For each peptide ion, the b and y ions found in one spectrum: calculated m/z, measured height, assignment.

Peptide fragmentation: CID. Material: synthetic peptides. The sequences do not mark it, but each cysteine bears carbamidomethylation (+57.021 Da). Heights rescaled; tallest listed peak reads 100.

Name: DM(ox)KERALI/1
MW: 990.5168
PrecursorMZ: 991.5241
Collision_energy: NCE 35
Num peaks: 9
316.223 3 y3
472.324 13 y4
520.207 1 b4
601.367 3 y5
676.308 4 b5
729.462 5 y6
747.345 2 b6
860.429 7 b7
876.497 100 y7

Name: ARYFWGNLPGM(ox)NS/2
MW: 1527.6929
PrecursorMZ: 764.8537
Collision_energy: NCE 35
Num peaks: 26
220.093 1 y2
228.146 1 b2
367.128 1 y3
391.193 1 b6 2+
391.209 1 b3
424.150 1 y4
448.214 1 b7 2+
521.202 82 y5
538.277 8 b4
553.283 1 b9 2+
634.286 10 y6
655.311 5 b11 2+
712.332 14 b12 2+
724.357 15 b5
729.335 1 y12 2+
748.329 4 y7
781.378 2 b6
805.351 9 y8
895.421 9 b7
991.430 14 y9
1008.505 100 b8
1105.558 1 b9
1138.499 1 y10
1162.579 1 b10
1301.562 2 y11
1309.615 4 b11

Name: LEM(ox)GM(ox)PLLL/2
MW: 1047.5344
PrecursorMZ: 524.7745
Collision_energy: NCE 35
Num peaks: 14
243.134 45 b2
245.186 10 y2
358.270 1 y3
390.169 3 b3
447.191 7 b4
455.323 27 y4
594.226 10 b5
602.358 1 y5
659.380 2 y6
691.279 9 b6
804.363 6 b7
806.415 100 y7
917.447 18 b8
935.458 5 y8

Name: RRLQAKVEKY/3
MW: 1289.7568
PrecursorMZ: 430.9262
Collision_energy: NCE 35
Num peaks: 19
157.108 1 b2 2+
182.081 16 y1
277.680 1 b4 2+
310.176 13 y2
313.198 2 b5 2+
313.210 2 b2
333.695 1 y5 2+
369.213 4 y6 2+
426.294 2 b3
439.219 1 y3
491.301 100 b8 2+
538.287 4 y4
555.349 80 b9 2+
567.835 1 y9 2+
625.389 1 b5
666.382 1 y5
737.419 1 y6
753.484 1 b6
865.478 1 y7

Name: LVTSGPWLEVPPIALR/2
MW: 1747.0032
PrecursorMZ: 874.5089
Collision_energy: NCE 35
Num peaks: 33
288.203 1 y2
314.207 1 b3
359.240 6 y3
401.239 1 b4
458.261 2 b5
472.324 1 y4
504.316 1 y9 2+
555.314 1 b6
569.377 3 y5
597.356 1 y10 2+
645.882 5 y11 2+
666.430 100 y6
674.393 3 y12 2+
717.909 2 y13 2+
741.393 3 b7
765.498 21 y7
768.433 19 y14 2+
817.967 1 y15 2+
854.477 10 b8
894.541 31 y8
983.520 10 b9
1007.625 10 y9
1082.588 38 b10
1179.641 1 b11
1193.704 2 y10
1290.757 14 y11
1347.778 4 y12
1389.778 6 b13
1434.810 2 y13
1460.815 1 b14
1535.858 1 y14
1573.899 2 b15
1634.927 1 y15

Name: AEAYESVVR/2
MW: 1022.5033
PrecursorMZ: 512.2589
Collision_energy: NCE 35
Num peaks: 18
175.119 4 y1
201.087 36 b2
272.124 17 b3
274.187 9 y2
373.256 6 y3
376.701 1 y6 2+
412.219 8 y7 2+
435.187 15 b4
460.288 21 y4
476.740 4 y8 2+
564.230 11 b5
589.330 39 y5
651.262 3 b6
750.330 4 b7
752.394 40 y6
823.431 100 y7
849.399 5 b8
952.473 1 y8

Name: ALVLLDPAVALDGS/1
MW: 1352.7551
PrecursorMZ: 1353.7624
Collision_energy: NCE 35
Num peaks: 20
391.182 1 y4
397.281 2 b4
462.219 2 y5
510.365 3 b5
561.288 1 y6
625.392 10 b6
632.325 1 y7
722.445 4 b7
729.378 66 y8
793.482 33 b8
844.405 21 y9
892.550 100 b9
957.489 8 y10
963.587 83 b10
1070.573 21 y11
1076.671 54 b11
1169.641 4 y12
1191.698 52 b12
1248.720 73 b13
1282.725 1 y13

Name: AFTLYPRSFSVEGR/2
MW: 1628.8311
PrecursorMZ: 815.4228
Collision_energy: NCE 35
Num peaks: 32
232.140 13 y2
320.160 18 b3
361.183 2 y3
391.196 1 y7 2+
425.235 1 b7 2+
433.245 4 b4
460.251 4 y4
469.246 1 y8 2+
517.773 12 y9 2+
542.285 2 b9 2+
547.283 8 y5
596.308 4 b5
599.304 13 y10 2+
635.335 1 b11 2+
655.846 14 y11 2+
693.361 1 b6
694.352 8 y6
706.370 9 y12 2+
779.904 6 y13 2+
781.384 29 y7
849.462 10 b7
936.494 3 b8
937.485 3 y8
1034.538 11 y9
1083.562 5 b9
1170.594 7 b10
1197.601 4 y10
1269.663 13 b11
1310.685 1 y11
1398.705 100 b12
1411.733 1 y12
1455.727 15 b13

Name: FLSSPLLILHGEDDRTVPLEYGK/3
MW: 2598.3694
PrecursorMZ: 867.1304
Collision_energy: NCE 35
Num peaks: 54
261.160 3 b2
305.166 1 y5 2+
348.192 1 b3
367.198 4 y3
403.226 1 y7 2+
435.224 1 b4
453.750 1 y8 2+
496.240 1 y4
531.801 7 y9 2+
532.277 7 b5
561.340 1 b10 2+
589.314 22 y10 2+
589.850 22 b11 2+
609.324 1 y5
645.361 2 b6
646.828 3 y11 2+
654.372 1 b12 2+
706.377 8 y6
711.349 2 y12 2+
711.885 2 b13 2+
739.860 7 y13 2+
758.445 3 b7
769.398 3 b14 2+
805.445 4 y7
808.389 13 y14 2+
847.449 4 b15 2+
871.529 1 b8
897.973 1 b16 2+
906.493 1 y8
921.473 16 y16 2+
978.015 8 y17 2+
984.613 2 b9
996.033 1 b18 2+
1052.575 1 b19 2+
1062.594 3 y9
1083.084 67 y19 2+
1117.097 4 b20 2+
1121.672 4 b10
1126.600 15 y20 2+
1170.116 100 y21 2+
1177.621 3 y10
1178.693 4 b11
1198.628 5 b21 2+
1227.139 4 b22 2+
1292.648 1 y11
1307.736 1 b12
1421.691 1 y12
1422.763 5 b13
1478.712 1 y13
1537.790 1 b14
1615.771 1 y14
1728.855 1 y15
1841.939 1 y16
1894.007 1 b17

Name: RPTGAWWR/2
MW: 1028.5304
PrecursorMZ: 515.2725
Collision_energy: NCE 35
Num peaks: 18
175.119 14 y1
242.137 5 b5 2+
254.161 4 b2
335.177 2 b6 2+
338.172 2 y5 2+
361.198 3 y2
388.696 1 y6 2+
412.230 8 b4
428.217 5 b7 2+
437.222 17 y7 2+
483.267 100 b5
547.278 3 y3
618.315 3 y4
669.347 25 b6
675.336 7 y5
776.384 9 y6
855.426 25 b7
873.437 42 y7

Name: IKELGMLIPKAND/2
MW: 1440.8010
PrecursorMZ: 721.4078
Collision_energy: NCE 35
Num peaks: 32
242.186 3 b2
248.088 1 y2
319.125 2 y3
329.182 1 y6 2+
371.229 7 b3
393.233 1 b7 2+
447.220 4 y4
451.244 1 y8 2+
484.313 6 b4
498.302 1 b9 2+
536.297 1 y10 2+
541.334 5 b5
544.273 100 y5
562.349 1 b10 2+
597.868 5 b11 2+
600.818 1 y11 2+
654.889 11 b12 2+
657.357 29 y6
664.866 11 y12 2+
672.375 15 b6
770.441 15 y7
785.459 26 b7
898.543 85 b8
901.481 9 y8
958.503 25 y9
995.596 2 b9
1071.587 12 y10
1123.691 4 b10
1194.728 4 b11
1200.629 17 y11
1308.771 1 b12
1328.724 1 y12

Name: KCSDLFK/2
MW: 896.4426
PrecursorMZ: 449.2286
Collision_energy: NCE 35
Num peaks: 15
147.113 10 y1
246.100 1 b4 2+
289.133 3 b2
294.181 8 y2
305.166 1 y5 2+
376.165 2 b3
376.176 2 b6 2+
385.181 4 y6 2+
407.265 45 y3
491.192 33 b4
522.292 2 y4
604.276 9 b5
609.324 22 y5
751.344 30 b6
769.355 100 y6